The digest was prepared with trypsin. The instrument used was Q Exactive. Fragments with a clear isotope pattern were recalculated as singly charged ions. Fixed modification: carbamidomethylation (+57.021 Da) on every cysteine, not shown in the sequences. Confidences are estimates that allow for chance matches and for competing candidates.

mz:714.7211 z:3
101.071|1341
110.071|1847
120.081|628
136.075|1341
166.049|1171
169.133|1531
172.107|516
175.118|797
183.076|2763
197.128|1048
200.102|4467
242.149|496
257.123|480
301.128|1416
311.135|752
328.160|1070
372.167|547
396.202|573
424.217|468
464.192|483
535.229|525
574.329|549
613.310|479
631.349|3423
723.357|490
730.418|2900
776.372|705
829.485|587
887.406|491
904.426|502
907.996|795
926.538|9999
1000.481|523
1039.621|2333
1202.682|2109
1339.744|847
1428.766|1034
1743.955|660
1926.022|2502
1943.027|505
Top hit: AQQAGLAYHYLPVVGGQLTR
Match confidence: 0.99
PTMs: none
Calculated monoisotopic mass: 2141.1382 Da
Mass error: +1.5 ppm
Matched intensity: 87%
Cleavages seen: 12 of 19
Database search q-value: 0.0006
Measured neutral mass: 2141.141 Da
Residues whose order the peaks leave open: A1-Q2, G5-Y8, G16-T19
What each peak is:
926.538 → y9
200.102 → b2
631.349 → y6
730.418 → y7
183.076 → b2-NH3
1926.022 → y18-NH3
1039.621 → y10
1202.682 → y11
110.071 → H immonium
169.133 → int PV-CO
301.128 → int YH
101.071 → Q immonium
136.075 → Y immonium
328.160 → b3
197.128 → int PV
1339.744 → y12
175.118 → y1
907.996 → y17^2
311.135 → b3-NH3
1743.955 → y16
829.485 → y8
574.329 → y5
372.167 → int AYH
535.229 → int AYHY
172.107 → a2
1943.027 → y18
242.149 → int QL
464.192 → int YHY
257.123 → int QQ